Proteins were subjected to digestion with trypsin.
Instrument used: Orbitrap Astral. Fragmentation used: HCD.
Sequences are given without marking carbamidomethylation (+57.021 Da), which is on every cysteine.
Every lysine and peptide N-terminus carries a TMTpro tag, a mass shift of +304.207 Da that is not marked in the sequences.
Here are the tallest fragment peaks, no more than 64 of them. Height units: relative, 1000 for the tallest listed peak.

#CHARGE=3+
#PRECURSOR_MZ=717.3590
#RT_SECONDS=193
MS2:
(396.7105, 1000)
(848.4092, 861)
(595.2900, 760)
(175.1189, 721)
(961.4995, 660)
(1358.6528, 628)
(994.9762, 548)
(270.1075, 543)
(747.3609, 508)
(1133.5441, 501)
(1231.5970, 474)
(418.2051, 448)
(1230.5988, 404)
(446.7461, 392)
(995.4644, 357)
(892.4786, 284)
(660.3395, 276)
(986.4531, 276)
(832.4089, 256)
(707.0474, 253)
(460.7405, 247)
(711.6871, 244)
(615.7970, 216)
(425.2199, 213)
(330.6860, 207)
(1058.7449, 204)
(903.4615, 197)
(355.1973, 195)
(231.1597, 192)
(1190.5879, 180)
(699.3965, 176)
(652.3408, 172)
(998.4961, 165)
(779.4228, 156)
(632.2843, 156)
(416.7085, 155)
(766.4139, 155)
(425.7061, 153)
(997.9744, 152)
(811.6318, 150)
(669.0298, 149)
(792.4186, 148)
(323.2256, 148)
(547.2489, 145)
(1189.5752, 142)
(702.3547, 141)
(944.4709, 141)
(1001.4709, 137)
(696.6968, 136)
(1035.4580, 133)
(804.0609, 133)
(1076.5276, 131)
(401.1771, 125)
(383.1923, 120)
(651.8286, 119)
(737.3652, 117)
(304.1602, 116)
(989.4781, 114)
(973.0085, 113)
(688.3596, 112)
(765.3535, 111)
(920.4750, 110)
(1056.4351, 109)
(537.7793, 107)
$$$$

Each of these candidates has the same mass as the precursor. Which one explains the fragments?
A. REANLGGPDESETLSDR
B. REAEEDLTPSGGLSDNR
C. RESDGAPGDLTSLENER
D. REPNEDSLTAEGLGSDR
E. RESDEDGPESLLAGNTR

RESDGAPGDLTSLENER, candidate C.

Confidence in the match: 99%
Labelled peaks: 175.1189 y1; 304.1602 y2; 418.2051 y3; 547.2489 y4; 660.3395 y5; 747.3609 y6; 848.4092 y7; 961.4995 y8; 1076.5276 y9; 1133.5441 y10; 1230.5988 y11; 615.7970 y11²⁺; 1358.6528 y13; 231.1597 b1²⁺; 792.4186 b4; 396.7105 b4²⁺; 425.2199 b5²⁺; 920.4750 b6; 460.7405 b6²⁺; 537.7793 b8²⁺; 1189.5752 b9; 595.2900 b9²⁺; 651.8286 b10²⁺; 702.3547 b11²⁺; 401.1771 y3-NH3; 944.4709 y8-NH3; 330.6860 b3-NH3²⁺; 832.4089 b5-NH3; 416.7085 b5-NH3²⁺; 903.4615 b6-NH3; 737.3652 b12-NH3²⁺; 892.4786 a6; 711.6871 prec-NH3³⁺; 270.1075 int(PGD); 383.1923 int(PGDL); 1190.5879 b9+i; 1231.5970 y11+i